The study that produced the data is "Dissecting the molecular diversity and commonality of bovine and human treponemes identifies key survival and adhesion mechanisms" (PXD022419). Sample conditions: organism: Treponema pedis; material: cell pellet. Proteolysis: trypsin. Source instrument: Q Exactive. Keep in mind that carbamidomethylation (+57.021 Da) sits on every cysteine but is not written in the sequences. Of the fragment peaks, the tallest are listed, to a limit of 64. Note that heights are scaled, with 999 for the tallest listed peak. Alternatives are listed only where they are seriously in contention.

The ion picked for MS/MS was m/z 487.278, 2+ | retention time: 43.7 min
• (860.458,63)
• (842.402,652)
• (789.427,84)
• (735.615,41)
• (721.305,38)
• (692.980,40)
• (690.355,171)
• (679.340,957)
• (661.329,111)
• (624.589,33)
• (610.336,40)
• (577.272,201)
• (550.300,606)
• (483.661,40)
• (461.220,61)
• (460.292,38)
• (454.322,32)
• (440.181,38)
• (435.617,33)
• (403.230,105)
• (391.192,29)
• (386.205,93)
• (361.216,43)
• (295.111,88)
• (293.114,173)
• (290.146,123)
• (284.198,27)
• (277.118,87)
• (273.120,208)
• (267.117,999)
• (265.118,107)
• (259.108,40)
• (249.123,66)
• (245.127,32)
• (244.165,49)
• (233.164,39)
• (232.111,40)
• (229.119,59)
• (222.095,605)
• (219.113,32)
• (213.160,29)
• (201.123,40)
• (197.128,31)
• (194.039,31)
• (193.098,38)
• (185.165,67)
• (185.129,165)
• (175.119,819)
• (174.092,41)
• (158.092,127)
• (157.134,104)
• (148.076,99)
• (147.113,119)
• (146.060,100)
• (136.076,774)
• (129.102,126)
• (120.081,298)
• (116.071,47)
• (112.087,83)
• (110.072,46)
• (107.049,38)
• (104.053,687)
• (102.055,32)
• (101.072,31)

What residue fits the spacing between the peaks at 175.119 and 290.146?
Gap of 115.027 observed, consistent with residue mass 115.027 for aspartate (D).

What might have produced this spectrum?
IAVIWTDR, 0.99

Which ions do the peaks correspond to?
{"175.12": "y1", "290.15": "y2", "391.19": "y3", "577.27": "y4", "690.36": "y5", "789.43": "y6", "860.46": "y7", "185.13": "b2", "284.20": "b3", "158.09": "y1-17", "273.12": "y2-17", "386.21": "y6-18^2+", "157.13": "a2", "112.09": "R-17 immonium"}
Probably mixed in: MYEFLDR, charge 2, m/z 487.23; its peaks: b2 295.11, y3 403.23, y4 550.30, y5 679.34, y6 842.40